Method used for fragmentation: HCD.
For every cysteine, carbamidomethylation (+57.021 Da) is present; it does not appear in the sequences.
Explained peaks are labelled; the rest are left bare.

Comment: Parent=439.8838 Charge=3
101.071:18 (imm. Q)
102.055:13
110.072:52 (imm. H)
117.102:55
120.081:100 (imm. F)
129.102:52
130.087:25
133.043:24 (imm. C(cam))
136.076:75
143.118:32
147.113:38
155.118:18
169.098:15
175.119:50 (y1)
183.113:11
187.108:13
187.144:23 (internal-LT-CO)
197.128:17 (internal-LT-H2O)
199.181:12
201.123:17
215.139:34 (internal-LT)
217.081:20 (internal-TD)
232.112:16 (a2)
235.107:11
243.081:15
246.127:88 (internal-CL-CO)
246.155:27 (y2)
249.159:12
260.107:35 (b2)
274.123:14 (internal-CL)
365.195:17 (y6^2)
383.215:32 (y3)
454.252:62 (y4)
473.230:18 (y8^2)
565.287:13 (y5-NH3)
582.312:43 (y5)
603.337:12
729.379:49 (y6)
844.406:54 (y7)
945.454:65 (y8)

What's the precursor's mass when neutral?
A neutral mass of 1316.630 Da follows from (m/z − 1.00728) × 3.

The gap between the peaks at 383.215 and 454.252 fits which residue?
The residue mass of alanine (A) is 71.037, which matches the gap of 71.037.

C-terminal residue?
The residue is arginine (R).

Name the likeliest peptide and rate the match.
VCLTDFQAHAR - almost certain, 99%

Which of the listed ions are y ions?
y1, y2, y3, y4, y5, y6, y7 and y8.